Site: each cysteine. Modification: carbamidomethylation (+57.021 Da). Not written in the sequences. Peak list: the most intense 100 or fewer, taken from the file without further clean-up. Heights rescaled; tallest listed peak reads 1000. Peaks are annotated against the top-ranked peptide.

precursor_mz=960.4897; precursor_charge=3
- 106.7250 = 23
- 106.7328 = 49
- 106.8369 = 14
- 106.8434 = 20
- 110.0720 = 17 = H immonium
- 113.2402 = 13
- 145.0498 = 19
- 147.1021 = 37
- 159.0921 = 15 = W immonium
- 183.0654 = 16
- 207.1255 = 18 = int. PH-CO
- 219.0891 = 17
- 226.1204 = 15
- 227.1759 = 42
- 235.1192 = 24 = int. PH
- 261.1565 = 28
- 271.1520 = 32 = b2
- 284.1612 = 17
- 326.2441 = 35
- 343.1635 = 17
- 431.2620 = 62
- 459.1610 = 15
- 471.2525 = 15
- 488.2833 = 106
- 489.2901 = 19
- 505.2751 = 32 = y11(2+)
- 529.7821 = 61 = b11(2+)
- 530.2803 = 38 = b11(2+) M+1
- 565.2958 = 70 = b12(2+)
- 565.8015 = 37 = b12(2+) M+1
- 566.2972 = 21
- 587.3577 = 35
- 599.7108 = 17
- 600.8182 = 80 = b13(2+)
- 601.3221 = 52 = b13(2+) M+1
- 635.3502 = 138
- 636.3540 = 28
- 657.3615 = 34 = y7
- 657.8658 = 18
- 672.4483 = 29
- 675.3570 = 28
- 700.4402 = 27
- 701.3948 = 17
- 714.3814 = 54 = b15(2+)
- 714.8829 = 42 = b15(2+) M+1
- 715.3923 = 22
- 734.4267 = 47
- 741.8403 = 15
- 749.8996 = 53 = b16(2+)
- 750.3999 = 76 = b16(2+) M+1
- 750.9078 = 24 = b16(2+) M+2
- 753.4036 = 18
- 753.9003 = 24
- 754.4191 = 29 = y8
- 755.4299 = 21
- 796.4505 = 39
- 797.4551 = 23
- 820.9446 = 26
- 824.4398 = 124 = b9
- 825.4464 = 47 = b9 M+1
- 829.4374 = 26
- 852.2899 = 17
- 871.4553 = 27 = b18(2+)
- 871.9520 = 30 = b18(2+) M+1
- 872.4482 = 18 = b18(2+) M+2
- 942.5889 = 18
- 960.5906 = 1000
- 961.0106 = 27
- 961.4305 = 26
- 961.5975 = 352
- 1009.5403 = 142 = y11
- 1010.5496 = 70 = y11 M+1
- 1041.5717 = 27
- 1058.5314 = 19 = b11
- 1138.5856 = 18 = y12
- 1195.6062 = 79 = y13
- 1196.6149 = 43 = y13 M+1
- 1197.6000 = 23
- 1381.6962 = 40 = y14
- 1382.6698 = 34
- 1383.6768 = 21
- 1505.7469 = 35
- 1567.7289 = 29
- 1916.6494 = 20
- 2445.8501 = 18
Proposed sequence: NRPGTAGAVPHAALNAWGEPSAPAAVGSPR, 0.90
Modified residues: none | Calculated monoisotopic mass: 2878.4587 Da | Share of listed intensity explained: 34% | Bond coverage: 12 of 29 | Protein match: Uncharacterized protein (CHLRE_09g389150v5, A0A2K3DDM6) | Protein positions: 66-95 | Species: Chlamydomonas reinhardtii | Measured neutral mass: 2878.447 Da | Residues whose order the peaks leave open: N1-R2, P3-V9, P10-H11, L14-N15, P20-A22, A24-R30

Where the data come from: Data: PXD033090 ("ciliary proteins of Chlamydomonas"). The sample is from Chlamydomonas reinhardtii. The study asks how different transition zone proteins control the protein composition of cilia in Chlamydomonas reinhardtii. Cilia were isolated from wild type and three transition zone mutants (tctn1, cep290, nphp4) and profiled by label-free proteomics. Sample conditions: strain: 21gr (CC-1690, mt+); genotype: wild type; material: cilia. The protease here was trypsin. Measured on Q Exactive HF (HCD).